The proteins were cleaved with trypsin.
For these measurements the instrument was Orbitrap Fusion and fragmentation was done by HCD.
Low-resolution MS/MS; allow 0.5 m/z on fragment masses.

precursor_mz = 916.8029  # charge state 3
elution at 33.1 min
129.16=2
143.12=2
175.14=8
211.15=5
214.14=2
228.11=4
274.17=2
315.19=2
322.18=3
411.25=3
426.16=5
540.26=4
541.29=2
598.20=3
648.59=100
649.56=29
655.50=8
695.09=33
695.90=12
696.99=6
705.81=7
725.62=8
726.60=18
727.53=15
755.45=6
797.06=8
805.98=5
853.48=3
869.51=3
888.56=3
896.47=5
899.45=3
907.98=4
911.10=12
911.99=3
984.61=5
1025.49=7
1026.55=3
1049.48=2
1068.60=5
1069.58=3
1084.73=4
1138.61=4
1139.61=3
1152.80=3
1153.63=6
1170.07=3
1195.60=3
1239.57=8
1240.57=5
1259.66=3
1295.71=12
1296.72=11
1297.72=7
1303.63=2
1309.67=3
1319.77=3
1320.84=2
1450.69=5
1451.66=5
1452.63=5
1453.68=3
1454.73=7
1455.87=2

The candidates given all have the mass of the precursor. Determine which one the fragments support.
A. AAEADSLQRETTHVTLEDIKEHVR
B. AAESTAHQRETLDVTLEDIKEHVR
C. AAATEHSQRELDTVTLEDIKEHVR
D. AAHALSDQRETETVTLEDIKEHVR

Answer: C
The counts of b and y ions that match are 15 for A, 22 for B, 24 for C and 17 for D.

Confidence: very strong
Fragment matches:
  143.12 b2
  175.14 y1
  214.14 b3
  274.17 y2
  315.19 b4
  411.25 y3
  426.16 b5-18
  540.26 y4
  541.29 y4+i
  655.50 b12^2
  705.81 b13^2
  755.45 b14^2
  805.98 b15^2
  896.47 y7
  911.10 precursor-18^3
  984.61 b18^2
  1025.49 y8
  1026.55 y8+i
  1084.73 y18^2
  1138.61 y9
  1139.61 y9+i
  1239.57 y10
  1240.57 y10+i
  1309.67 b12